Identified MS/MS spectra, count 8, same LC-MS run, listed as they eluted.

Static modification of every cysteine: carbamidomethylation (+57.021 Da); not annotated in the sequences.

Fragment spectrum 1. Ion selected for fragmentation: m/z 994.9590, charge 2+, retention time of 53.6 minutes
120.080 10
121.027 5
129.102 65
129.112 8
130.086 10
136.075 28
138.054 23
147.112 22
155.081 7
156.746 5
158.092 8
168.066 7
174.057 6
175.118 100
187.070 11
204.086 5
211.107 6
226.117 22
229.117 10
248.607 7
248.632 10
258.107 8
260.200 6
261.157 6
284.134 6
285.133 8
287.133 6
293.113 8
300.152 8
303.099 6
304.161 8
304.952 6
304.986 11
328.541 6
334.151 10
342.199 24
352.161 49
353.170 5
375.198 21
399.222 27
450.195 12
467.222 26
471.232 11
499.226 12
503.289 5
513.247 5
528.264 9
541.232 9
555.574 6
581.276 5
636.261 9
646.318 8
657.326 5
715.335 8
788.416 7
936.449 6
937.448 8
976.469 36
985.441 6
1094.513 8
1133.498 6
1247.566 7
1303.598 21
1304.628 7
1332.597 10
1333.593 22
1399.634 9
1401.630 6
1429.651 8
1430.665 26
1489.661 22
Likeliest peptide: VDHFWGLDDDGDLKGGNK with an M+1 precursor
Chance of being right: 0.99
Fragment ions: {"120.080": "imm F", "129.102": "y1-H2O", "130.086": "y1-NH3", "147.112": "y1", "261.157": "y2", "334.151": "b3-H2O", "352.161": "b3", "375.198": "y4", "471.232": "a4", "499.226": "b4", "503.289": "y5", "788.416": "y8", "985.441": "precursor-H2O(2+)", "1133.498": "y11", "1303.598": "y13", "1489.661": "y14"}

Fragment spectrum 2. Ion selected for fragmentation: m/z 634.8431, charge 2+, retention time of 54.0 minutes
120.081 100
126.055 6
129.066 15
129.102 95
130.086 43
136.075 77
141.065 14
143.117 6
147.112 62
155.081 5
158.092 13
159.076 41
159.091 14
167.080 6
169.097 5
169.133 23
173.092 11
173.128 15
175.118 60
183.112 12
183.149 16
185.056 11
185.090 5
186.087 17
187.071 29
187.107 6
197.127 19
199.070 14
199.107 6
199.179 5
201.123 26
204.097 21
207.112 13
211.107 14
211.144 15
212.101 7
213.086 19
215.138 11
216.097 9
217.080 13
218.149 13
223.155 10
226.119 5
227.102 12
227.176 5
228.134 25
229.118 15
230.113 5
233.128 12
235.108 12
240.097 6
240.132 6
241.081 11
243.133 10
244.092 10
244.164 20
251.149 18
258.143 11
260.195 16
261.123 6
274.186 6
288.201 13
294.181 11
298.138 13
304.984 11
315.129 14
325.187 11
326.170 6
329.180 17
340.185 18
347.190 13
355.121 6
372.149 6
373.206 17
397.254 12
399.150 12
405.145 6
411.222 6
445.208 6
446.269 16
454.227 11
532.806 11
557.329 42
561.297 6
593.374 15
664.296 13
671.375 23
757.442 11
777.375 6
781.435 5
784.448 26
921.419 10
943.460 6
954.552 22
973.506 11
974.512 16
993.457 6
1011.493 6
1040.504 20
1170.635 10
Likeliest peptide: N[Deamidated]AQGIINPIEAK
Chance of being right: 0.98
Fragment ions: {"129.102": "y1-H2O", "130.086": "y1-NH3", "147.112": "y1", "159.076": "a2", "187.071": "b2", "201.123": "y2-NH3", "218.149": "y2", "315.129": "b3", "325.187": "internal INP", "329.180": "y3-H2O", "340.185": "internal PIE", "347.190": "y3", "355.121": "b4-NH3", "372.149": "b4", "411.222": "internal PIEA", "454.227": "internal NPIE", "532.806": "y10-H2O(2+)", "557.329": "y5", "671.375": "y6", "784.448": "y7", "954.552": "y9"}

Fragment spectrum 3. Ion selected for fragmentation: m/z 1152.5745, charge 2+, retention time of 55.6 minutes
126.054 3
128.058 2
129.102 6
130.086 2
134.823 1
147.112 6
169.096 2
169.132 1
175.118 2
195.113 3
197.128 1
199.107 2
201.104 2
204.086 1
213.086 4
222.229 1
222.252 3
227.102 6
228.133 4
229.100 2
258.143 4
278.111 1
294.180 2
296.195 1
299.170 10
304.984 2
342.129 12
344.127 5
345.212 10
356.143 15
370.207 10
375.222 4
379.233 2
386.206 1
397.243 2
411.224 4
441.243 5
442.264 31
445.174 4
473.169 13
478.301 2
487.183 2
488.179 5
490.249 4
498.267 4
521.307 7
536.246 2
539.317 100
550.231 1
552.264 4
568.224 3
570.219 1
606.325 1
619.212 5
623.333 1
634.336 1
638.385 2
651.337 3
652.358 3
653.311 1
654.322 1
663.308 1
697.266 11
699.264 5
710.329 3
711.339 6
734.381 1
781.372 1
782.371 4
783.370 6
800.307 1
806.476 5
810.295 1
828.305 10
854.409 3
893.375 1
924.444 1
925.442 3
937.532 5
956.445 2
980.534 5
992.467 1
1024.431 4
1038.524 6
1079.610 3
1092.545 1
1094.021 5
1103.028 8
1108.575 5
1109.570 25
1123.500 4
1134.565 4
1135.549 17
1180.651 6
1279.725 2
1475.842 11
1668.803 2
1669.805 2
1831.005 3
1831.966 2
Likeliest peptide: MPDEPEEPVVTVSSPAVPPPTK with an M+1 precursor
Chance of being right: 0.99
Fragment ions: {"129.102": "y1-H2O", "130.086": "y1-NH3", "147.112": "y1", "169.096": "internal PA", "169.132": "internal PV-CO", "195.113": "internal PP", "197.128": "internal PV", "199.107": "internal PT", "201.104": "a2", "213.086": "internal PD", "227.102": "internal EP", "229.100": "b2", "294.180": "internal VPP", "296.195": "internal PVV", "342.129": "internal PDE", "344.127": "b3", "345.212": "y3", "356.143": "internal EPE", "397.243": "internal PVVT", "442.264": "y4", "445.174": "a4", "473.169": "b4", "521.307": "y5-H2O", "539.317": "y5", "552.264": "internal PEEPV", "568.224": "internal PDEPE", "570.219": "b5", "638.385": "y6", "651.337": "internal PEEPVV", "697.266": "internal PDEPEE", "699.264": "b6", "800.307": "a7", "806.476": "y8", "810.295": "b7-H2O", "828.305": "b7", "980.534": "y10", "1024.431": "b9", "1079.610": "y11", "1123.500": "b10", "1180.651": "y12", "1279.725": "y13", "1475.842": "y15"}

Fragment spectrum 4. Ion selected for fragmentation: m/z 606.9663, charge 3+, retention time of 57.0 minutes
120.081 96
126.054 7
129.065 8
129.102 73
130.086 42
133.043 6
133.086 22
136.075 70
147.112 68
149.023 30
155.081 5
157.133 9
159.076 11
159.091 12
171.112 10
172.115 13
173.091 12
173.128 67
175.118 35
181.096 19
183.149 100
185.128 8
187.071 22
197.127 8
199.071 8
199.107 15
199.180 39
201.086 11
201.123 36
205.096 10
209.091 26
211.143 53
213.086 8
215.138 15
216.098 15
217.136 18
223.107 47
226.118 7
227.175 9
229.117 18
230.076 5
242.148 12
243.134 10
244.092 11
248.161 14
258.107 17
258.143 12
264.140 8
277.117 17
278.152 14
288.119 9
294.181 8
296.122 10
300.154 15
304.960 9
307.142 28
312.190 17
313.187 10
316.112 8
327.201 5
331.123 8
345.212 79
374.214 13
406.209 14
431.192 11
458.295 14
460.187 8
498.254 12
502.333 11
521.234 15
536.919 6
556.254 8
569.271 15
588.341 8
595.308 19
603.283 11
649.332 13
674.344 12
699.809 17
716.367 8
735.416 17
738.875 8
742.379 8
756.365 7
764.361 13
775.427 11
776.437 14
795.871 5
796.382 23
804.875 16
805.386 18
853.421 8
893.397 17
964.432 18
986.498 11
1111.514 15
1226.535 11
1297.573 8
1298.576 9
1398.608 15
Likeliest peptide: LPPLTADFAEDKDVCK
Chance of being right: 0.99
Fragment ions: {"120.081": "imm F", "129.102": "y1-H2O", "130.086": "y1-NH3", "133.043": "imm C(cam)", "147.112": "y1", "183.149": "a2", "211.143": "b2", "288.119": "internal TAD", "294.181": "internal PLT-H2O", "307.142": "y2", "312.190": "internal PLT", "316.112": "internal AED", "406.209": "y3", "498.254": "internal PLTAD", "521.234": "y4", "536.919": "y14(3+)", "556.254": "y9(2+)", "569.271": "y15(3+)", "595.308": "internal PPLTAD", "649.332": "y5", "699.809": "y12(2+)", "756.365": "y13(2+)", "764.361": "y6", "795.871": "y14-H2O(2+)", "796.382": "y14-NH3(2+)", "804.875": "y14(2+)", "853.421": "y15(2+)", "893.397": "y7", "964.432": "y8", "1111.514": "y9", "1226.535": "y10", "1297.573": "y11", "1298.576": "y11 13C", "1398.608": "y12"}

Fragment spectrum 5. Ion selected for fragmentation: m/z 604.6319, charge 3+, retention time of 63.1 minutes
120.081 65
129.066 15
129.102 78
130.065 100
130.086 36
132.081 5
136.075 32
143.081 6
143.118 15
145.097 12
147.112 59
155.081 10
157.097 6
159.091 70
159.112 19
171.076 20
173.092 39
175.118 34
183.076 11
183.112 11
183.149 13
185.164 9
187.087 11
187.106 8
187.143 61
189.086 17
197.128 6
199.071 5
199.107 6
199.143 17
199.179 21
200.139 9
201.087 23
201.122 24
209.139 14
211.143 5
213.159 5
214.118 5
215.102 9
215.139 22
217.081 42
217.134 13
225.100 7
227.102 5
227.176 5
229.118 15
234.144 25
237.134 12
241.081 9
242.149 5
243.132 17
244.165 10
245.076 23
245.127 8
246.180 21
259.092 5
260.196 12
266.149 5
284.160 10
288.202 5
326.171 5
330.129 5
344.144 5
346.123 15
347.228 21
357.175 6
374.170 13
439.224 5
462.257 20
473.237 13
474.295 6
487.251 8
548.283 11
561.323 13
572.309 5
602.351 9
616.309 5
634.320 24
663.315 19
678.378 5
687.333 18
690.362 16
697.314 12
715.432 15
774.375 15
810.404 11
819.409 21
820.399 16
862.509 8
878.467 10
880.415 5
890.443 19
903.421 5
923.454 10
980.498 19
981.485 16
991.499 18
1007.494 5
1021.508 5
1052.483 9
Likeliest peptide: KAEASFWTAEEVDLSK with an M+1 precursor
Chance of being right: 0.99
Fragment ions: {"120.081": "imm F", "129.102": "y1-H2O", "130.086": "y1-NH3", "147.112": "y1", "159.091": "imm W", "183.112": "b2-NH3", "200.139": "b2", "234.144": "y2", "330.129": "internal AEE", "344.144": "internal EVD", "347.228": "y3", "462.257": "y4", "487.251": "b5", "561.323": "y5", "616.309": "b6-H2O", "634.320": "b6", "690.362": "y6", "819.409": "y7", "820.399": "b7", "890.443": "y8", "991.499": "y9"}

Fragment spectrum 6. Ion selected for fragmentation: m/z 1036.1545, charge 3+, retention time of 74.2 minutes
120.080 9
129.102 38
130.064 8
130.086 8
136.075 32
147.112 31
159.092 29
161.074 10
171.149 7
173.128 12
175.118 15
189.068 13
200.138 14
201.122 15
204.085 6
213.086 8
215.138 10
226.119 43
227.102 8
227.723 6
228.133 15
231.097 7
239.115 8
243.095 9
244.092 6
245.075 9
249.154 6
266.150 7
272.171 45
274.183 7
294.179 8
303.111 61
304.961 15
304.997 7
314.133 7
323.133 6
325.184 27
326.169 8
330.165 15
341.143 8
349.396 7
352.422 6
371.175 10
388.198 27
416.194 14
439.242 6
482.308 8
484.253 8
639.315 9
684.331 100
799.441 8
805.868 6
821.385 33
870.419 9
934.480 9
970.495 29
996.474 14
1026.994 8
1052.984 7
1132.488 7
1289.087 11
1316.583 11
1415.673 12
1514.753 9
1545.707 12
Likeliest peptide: GMNLLGGDENLGPEVGM[Oxidation]QETLLHPGEEPR with an M+1 precursor
Chance of being right: 0.90
Fragment ions: {"161.074": "a2", "175.118": "y1", "189.068": "b2", "228.133": "internal LGG", "272.171": "y2", "303.111": "b3", "326.169": "internal PEV", "388.198": "a4", "416.194": "b4", "684.331": "y6", "821.385": "y7", "996.474": "y18(2+)", "1289.087": "y24(2+)"}

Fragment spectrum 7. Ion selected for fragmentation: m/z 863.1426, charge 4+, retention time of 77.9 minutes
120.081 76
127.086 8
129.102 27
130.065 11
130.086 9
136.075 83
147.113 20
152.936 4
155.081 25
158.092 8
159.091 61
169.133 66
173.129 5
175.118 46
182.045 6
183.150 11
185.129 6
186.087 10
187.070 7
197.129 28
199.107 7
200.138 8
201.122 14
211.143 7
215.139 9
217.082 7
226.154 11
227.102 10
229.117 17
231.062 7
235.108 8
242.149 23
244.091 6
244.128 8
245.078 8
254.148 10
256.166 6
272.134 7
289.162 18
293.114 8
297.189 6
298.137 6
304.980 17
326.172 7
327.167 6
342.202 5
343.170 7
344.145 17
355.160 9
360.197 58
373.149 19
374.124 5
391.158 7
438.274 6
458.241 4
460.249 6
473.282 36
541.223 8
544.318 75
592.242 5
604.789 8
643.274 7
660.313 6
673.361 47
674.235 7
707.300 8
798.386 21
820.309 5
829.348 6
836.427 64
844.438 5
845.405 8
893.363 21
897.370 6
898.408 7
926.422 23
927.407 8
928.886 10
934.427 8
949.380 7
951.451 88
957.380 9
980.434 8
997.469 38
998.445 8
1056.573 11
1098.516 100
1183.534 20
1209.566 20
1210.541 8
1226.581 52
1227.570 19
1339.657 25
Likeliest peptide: AGPEADKEQAWDDEENAGPVLQFDYEALANR with an M+1 precursor
Chance of being right: 0.99
Fragment ions: {"120.081": "imm F", "127.086": "internal GP-CO", "136.075": "imm Y", "155.081": "internal GP", "158.092": "y1-NH3", "159.091": "imm W", "169.133": "internal PV-CO", "175.118": "y1", "185.129": "internal AL", "186.087": "internal NA", "187.070": "internal AD", "197.129": "internal PV", "199.107": "internal PE-CO", "217.082": "internal DE-CO", "227.102": "internal PE", "231.062": "internal DD", "242.149": "internal LQ", "244.091": "internal EN", "244.128": "internal DK", "245.078": "internal DE", "254.148": "internal GPV", "256.166": "internal ALA", "272.134": "y2-NH3", "289.162": "y2", "293.114": "internal YE", "298.137": "internal PEA", "327.167": "a4", "343.170": "y3-NH3", "355.160": "b4", "360.197": "y3", "373.149": "internal AWD", "391.158": "internal QFD", "473.282": "y4", "541.223": "b6", "544.318": "y5", "604.789": "y10-H2O(2+)", "673.361": "y6", "707.300": "b13(2+)", "836.427": "y7", "893.363": "b16(2+)", "926.422": "b9", "928.886": "b17(2+)", "934.427": "y8-NH3", "951.451": "y8", "957.380": "b18(2+)", "980.434": "b10-NH3", "997.469": "b10", "1098.516": "y9", "1183.534": "b11", "1226.581": "y10", "1339.657": "y11"}

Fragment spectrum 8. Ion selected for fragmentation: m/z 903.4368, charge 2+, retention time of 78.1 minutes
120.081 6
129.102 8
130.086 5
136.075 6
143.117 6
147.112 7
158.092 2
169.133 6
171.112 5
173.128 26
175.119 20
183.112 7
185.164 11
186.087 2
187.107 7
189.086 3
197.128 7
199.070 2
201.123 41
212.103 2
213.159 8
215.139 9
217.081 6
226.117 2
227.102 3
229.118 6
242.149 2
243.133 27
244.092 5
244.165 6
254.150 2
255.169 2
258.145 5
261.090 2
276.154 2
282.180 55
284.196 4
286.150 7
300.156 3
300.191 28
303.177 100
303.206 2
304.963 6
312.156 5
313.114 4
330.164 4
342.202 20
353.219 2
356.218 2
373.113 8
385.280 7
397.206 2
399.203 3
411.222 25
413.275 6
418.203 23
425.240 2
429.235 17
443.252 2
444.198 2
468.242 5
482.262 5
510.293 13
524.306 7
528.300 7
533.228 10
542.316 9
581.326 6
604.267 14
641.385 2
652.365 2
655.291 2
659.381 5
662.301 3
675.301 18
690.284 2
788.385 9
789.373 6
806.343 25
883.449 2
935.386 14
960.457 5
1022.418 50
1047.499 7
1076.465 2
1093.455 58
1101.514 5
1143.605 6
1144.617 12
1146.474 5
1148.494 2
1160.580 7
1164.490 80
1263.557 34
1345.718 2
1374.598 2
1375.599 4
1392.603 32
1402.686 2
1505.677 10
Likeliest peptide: LSVIEVAASEMAADDQR with an M+1 precursor
Chance of being right: 0.99
Fragment ions: {"143.117": "internal VA-CO", "158.092": "y1-NH3", "171.112": "internal VA", "173.128": "a2", "175.119": "y1", "183.112": "b2-H2O", "185.164": "internal VI-CO", "187.107": "internal SV", "189.086": "internal SE-CO", "199.070": "internal SE-H2O", "201.123": "b2", "213.159": "internal VI", "215.139": "internal IE-CO", "217.081": "internal SE", "229.118": "internal EV", "242.149": "internal VAA", "243.133": "internal IE", "244.092": "internal DQ", "261.090": "internal EM", "282.180": "b3-H2O", "286.150": "y2-NH3", "300.156": "internal EVA", "300.191": "b3", "303.177": "y2", "342.202": "internal VIE", "385.280": "a4", "413.275": "b4", "418.203": "y3", "429.235": "internal SVIE", "524.306": "b5-H2O", "533.228": "y4", "542.316": "b5", "604.267": "y5", "641.385": "b6", "675.301": "y6", "806.343": "y7", "935.386": "y8", "1022.418": "y9", "1093.455": "y10", "1146.474": "y11-H2O", "1164.490": "y11", "1263.557": "y12", "1374.598": "y13-H2O", "1375.599": "y13-H2O 13C", "1392.603": "y13", "1505.677": "y14"}

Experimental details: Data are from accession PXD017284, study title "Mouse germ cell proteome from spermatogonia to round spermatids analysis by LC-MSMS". Organism of origin: Mus musculus. Experimental condition: material: male germ cells; fraction: fraction 1. The protease used was trypsin. The fragmentation method was HCD, and the measurements were made on Q Exactive HF.